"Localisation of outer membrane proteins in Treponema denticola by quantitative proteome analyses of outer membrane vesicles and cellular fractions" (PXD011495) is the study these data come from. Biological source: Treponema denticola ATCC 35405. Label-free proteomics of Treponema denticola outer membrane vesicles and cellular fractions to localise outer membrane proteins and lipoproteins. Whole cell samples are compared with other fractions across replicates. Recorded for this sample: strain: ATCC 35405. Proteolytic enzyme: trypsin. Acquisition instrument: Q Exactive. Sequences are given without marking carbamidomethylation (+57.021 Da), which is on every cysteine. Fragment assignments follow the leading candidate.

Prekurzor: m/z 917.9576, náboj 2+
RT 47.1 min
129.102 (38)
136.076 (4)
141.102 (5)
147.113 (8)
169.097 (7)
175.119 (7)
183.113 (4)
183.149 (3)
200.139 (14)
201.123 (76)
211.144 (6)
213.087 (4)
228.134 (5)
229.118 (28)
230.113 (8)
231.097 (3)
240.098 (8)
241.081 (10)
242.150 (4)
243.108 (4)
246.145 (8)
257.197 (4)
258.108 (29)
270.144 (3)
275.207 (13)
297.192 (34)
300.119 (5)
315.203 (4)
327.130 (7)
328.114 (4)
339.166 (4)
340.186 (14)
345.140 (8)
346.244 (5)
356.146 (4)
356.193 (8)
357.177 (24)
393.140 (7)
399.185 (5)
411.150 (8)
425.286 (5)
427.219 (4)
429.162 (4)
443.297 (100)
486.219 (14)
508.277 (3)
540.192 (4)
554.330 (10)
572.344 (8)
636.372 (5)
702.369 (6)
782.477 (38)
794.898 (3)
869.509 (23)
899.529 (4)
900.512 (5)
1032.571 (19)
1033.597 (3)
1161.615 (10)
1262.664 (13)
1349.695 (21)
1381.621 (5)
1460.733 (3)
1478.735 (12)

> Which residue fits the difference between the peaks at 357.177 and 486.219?
Delta = 129.042; match: glutamate (E) (residue mass 129.043).

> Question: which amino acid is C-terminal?
Lysine, symbol K.

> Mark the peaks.
y1 147.113, y2 275.207, y3 346.244, y4 443.297, y5 572.344, y7 782.477, y8 869.509, y9 1032.571, y10 1161.615, y11 1262.664, y12 1349.695, y13 1478.735, b2 229.118, b3 357.177, b4 486.219, y1-H2O 129.102, y2-H2O 257.197, y4-H2O 425.286, y5-H2O 554.330, y9-NH3++ 508.277, y13-H2O 1460.733, y14-H2O++ 794.898, b3-H2O 339.166, a2 201.123, int PA-CO 141.102, int PA 169.097, int PL-CO 183.149, int AK 200.139, int PL 211.144, int TE-H2O 213.087, int QE-CO 230.113, int TE 231.097, int QE-H2O 240.098, int IQ 242.150, int QE 258.108, int PAK 297.192, int QES-H2O 327.130, int PLE 340.186, int QES 345.140, int SPLE 427.219, int PLEPAK 636.372, imm. Y 136.076

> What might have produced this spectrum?
  DIQESTEYSPLEPAKK (prob. 0.99)

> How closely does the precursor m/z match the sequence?
The m/z should be 917.9571 in theory, so the error is +0.6 ppm.

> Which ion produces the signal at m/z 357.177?
Ion: b3. m/z: 357.177. Corresponds to the first 3 residues (DIQ), charge 1+.

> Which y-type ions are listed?
y1, y2, y3, y4, y5, y7, y8, y9, y10, y11, y12 and y13.